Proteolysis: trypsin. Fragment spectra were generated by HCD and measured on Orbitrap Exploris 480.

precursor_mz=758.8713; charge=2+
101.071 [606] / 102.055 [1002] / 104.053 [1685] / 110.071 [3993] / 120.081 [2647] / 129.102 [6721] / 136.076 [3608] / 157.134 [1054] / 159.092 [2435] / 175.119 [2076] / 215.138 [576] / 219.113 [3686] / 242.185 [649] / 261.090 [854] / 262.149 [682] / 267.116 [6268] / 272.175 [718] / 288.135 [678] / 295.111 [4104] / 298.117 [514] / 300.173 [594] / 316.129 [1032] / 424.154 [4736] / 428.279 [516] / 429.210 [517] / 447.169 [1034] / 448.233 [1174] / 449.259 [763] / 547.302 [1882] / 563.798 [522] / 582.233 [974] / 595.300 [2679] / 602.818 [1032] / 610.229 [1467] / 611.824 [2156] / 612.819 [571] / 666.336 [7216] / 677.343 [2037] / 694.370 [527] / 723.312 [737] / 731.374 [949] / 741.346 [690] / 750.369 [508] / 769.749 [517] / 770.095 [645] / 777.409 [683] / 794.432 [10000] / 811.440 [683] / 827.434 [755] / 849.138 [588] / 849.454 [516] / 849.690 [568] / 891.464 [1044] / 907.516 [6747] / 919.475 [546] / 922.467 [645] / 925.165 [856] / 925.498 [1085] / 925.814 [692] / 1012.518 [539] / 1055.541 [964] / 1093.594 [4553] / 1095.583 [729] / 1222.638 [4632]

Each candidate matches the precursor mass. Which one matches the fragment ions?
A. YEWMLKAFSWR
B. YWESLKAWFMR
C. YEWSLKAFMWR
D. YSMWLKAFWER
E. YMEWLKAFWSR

Best fit: E
Matched b and y ion counts: 11 for A, 2 for B, 3 for C, 2 for D and 16 for E.

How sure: 0.90
Identified fragments:
m/z 794.432: y6
m/z 666.336: y5
m/z 907.516: y7
m/z 267.116: a2
m/z 424.154: b3
m/z 1222.638: y9
m/z 1093.594: y8
m/z 295.111: b2
m/z 219.113: int. AF
m/z 136.076: imm(Y)
m/z 595.300: y4
m/z 120.081: imm(F)
m/z 159.092: imm(W)
m/z 611.824: y9 2+
m/z 175.119: y1
m/z 677.343: y10 2+
m/z 547.302: y8 2+
m/z 104.053: imm(M)
m/z 610.229: b4
m/z 448.233: y3
m/z 447.169: int. MEW
m/z 602.818: y9-H2O 2+
m/z 316.129: int. EW
m/z 102.055: imm(E)
m/z 261.090: int. ME
m/z 723.312: b5
m/z 272.175: int. WL-CO
m/z 777.409: y6-NH3
m/z 262.149: y2
m/z 288.135: int. EW-CO
m/z 242.185: int. LK
m/z 300.173: int. WL
m/z 298.117: int. EW-H2O